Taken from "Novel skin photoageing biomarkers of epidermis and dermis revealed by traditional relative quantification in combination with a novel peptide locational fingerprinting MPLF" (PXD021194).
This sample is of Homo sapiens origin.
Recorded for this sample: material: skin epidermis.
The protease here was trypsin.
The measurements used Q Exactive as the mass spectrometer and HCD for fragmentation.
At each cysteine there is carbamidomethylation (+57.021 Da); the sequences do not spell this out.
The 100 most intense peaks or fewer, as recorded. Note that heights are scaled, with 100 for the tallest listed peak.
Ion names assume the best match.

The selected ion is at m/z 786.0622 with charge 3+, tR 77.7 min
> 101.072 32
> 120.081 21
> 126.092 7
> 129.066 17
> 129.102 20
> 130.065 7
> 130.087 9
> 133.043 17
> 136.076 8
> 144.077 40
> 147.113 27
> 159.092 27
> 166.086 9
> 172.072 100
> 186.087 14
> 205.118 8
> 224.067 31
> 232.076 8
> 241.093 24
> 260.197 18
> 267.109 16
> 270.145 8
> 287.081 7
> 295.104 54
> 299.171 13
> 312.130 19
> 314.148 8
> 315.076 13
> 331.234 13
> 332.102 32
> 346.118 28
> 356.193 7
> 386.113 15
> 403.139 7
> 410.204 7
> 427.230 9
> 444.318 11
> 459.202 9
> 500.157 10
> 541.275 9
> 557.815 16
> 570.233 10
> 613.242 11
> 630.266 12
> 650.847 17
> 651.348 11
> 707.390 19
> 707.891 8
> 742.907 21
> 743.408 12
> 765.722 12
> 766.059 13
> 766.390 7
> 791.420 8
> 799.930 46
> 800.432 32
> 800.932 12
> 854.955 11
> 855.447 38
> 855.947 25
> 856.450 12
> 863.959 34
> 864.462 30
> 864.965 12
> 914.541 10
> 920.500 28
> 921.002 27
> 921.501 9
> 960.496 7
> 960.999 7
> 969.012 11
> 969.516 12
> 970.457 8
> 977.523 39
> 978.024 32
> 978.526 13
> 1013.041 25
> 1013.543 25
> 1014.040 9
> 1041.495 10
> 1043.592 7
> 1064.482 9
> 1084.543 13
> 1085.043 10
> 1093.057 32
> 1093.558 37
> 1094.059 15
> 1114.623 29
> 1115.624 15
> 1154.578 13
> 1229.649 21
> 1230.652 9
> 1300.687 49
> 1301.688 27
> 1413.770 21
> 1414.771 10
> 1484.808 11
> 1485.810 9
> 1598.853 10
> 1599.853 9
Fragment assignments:
ion	m/z
y1 +K	147.113
y2 +L	260.197
y3 +A	331.234
y4 +L	444.318
y8	914.541
y9 +E	1043.592
y10 +A	1114.623
y10²⁺	557.815
y11 +D	1229.649
y12 +A	1300.687
y12²⁺	650.847
y13 +I	1413.770
y13²⁺	707.390
y14 +A	1484.808
y14²⁺	742.907
y15 +N	1598.853
y15²⁺	799.930
y16²⁺ +Q	863.959
y17²⁺ +L	920.500
y18²⁺ +N	977.523
y19²⁺ +A	1013.041
y20²⁺ +C	1093.057
b1 +(carb)-Q	172.072
b2 +C	332.102
b3 +A	403.139
b5 +NL	630.266
y1-H2O	129.102
y1-NH3	130.087
y15-NH3²⁺	791.420
y16-H2O²⁺	854.955
y16-NH3²⁺	855.447
y18-NH3²⁺	969.012
y20-NH3²⁺	1084.543
b2-NH3	315.076
b3-NH3	386.113
b4-NH3	500.157
b5-NH3	613.242
a1	144.077
internal AN	186.087
internal CA	232.076
internal ANL	299.171
internal QNA	314.148
internal CAN	346.118
internal NLQ	356.193
internal ANLQ	427.230
internal CANL	459.202
Q immonium	101.072
C(cam) immonium	133.043
y12²⁺+i	651.348
y13²⁺+i	707.891
y14²⁺+i	743.408
y15²⁺+i	800.432
y15²⁺+2i	800.932
y16-NH3²⁺+i	855.947
y16-NH3²⁺+2i	856.450
y16²⁺+i	864.462
y16²⁺+2i	864.965
y17²⁺+i	921.002
y17²⁺+2i	921.501
y18-NH3²⁺+i	969.516
y18²⁺+i	978.024
y18²⁺+2i	978.526
y19²⁺+i	1013.543
y19²⁺+2i	1014.040
y20-NH3²⁺+i	1085.043
y20²⁺+i	1093.558
y20²⁺+2i	1094.059
y10+i	1115.624
y11+i	1230.652
y12+i	1301.688
y13+i	1414.771
y14+i	1485.810
y15+i	1599.853
Call: (carb)-QCANLQNAIADAEQRGELALK, moderate, 65%
Measured neutral mass: 2355.165 Da